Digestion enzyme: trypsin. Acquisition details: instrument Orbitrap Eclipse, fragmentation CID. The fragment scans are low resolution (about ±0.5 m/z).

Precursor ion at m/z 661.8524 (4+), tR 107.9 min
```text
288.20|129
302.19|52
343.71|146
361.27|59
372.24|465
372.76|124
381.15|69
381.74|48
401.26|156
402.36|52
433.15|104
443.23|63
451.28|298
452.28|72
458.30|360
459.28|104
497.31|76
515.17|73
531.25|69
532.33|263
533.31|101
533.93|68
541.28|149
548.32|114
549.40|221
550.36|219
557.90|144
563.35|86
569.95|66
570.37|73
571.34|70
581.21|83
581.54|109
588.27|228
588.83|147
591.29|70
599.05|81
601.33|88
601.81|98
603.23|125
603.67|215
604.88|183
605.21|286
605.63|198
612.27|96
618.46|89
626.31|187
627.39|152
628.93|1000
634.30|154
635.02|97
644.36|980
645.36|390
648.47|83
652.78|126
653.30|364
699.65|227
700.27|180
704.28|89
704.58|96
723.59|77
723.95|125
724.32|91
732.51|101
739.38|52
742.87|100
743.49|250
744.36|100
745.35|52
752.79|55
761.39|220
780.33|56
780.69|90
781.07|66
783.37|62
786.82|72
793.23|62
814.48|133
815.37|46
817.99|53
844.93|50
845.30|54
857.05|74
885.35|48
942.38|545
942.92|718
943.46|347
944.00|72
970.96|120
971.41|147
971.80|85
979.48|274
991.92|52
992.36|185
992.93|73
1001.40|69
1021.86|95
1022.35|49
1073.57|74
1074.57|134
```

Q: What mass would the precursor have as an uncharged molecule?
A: Neutral mass = 4 × (m/z − 1.00728) = 2643.380 Da.

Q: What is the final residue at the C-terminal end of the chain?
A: The residue is arginine (R).

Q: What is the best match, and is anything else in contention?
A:
- [TMTpro]-GAVATGPDDDVSDLAAAAVWGLIR - 99%

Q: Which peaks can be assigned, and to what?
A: 288.20 is y2, 372.24 is y6²⁺, 401.26 is y3, 402.36 is y3 iso1, 443.23 is y8²⁺, 458.30 is y4, 459.28 is y4 iso1, 532.33 is b3, 533.31 is b3 iso1, 644.36 is y5, 645.36 is y5 iso1, 743.49 is y6, 744.36 is y6 iso1, 761.39 is b6, 814.48 is y7, 815.37 is y7 iso1, 844.93 is b15²⁺, 942.38 is y18²⁺, 970.96 is y19²⁺

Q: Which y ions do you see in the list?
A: y2, y3, y4, y5, y6, y7, y8, y18 and y19.

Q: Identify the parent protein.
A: Malonyl CoA-acyl carrier protein transacylase (KY5_7338, A0A291QLG2), residues 3040 to 3063.

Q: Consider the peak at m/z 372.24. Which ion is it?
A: m/z 372.24, ion y6²⁺, the last 6 residues (VWGLIR), charge 2+.